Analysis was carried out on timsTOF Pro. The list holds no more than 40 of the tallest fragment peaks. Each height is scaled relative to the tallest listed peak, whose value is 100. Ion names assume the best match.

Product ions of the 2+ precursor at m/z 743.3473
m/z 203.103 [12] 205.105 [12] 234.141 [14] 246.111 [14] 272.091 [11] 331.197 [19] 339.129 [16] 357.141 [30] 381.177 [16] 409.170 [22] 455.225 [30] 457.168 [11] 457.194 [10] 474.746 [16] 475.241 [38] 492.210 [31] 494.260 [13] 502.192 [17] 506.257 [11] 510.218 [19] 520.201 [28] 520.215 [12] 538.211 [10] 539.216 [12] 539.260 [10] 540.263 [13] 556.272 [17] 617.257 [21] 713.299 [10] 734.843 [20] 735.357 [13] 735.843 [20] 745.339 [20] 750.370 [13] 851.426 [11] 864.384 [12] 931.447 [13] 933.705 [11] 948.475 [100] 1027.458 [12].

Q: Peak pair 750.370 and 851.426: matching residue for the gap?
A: Between the peaks lies a gap of 101.056, matching threonine (T), for which the residue mass is 101.048.

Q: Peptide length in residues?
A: 13 residues long.

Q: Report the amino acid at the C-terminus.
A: K = lysine.

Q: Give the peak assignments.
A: {"948.475": "y_8+", "455.225": "internal PTQQ", "357.141": "b_4-H2O+", "520.201": "b_5-H2O+", "409.170": "internal TGSY", "617.257": "b_6-H2O+", "734.843": "precursor-NH3++", "331.197": "y_3+", "510.218": "a_5+", "556.272": "y_9++", "474.746": "y_8++", "234.141": "y_2+", "494.260": "y_4+", "750.370": "y_6+", "931.447": "y_8-NH3+", "203.103": "a_2+", "864.384": "b_8+", "851.426": "y_7+", "538.211": "b_5+"}

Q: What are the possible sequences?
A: ETGSYPTQQYPSK
Assignment confidence: almost certain, 99%

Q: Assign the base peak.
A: m/z 948.475 = y_8+; the last 8 residues (PTQQYPSK), charge 1+.